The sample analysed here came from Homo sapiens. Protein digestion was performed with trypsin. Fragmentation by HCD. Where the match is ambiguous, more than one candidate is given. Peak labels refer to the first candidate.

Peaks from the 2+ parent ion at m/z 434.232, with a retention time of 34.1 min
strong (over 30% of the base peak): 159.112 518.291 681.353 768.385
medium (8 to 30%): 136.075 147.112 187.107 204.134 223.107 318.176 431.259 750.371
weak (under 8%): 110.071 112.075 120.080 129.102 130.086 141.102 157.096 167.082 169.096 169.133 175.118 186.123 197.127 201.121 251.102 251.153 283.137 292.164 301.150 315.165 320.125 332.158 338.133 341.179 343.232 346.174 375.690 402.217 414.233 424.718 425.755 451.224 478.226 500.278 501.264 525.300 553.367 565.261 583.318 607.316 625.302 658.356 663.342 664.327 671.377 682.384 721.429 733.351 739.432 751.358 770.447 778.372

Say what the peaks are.
147.112 (y(1) +K) | 204.134 (y(2) +G) | 318.176 (y(3) +N) | 431.259 (y(4) +L) | 518.291 (y(5) +S) | 681.353 (y(6) +Y) | 341.179 (y(6)(2+)) | 768.385 (y(7) +S) | 187.107 (b(2) +VS) | 664.327 (b(6)) | 129.102 (y(1)-18) | 130.086 (y(1)-17) | 186.123 (y(2)-18) | 301.150 (y(3)-17) | 414.233 (y(4)-17) | 500.278 (y(5)-18) | 501.264 (y(5)-17) | 663.342 (y(6)-18) | 750.371 (y(7)-18) | 751.358 (y(7)-17) | 375.690 (y(7)-18(2+)) | 169.096 (b(2)-18) | 332.158 (b(3)-18) | 159.112 (a(2)) | 201.121 (internal SL) | 223.107 (internal SY-28) | 251.102 (internal SY) | 315.165 (internal SLN) | 320.125 (internal SYS-18) | 338.133 (internal SYS) | 478.226 (internal YSLN) | 136.075 (imm. Y)

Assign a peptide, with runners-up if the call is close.
VSYSLNGK, 0.99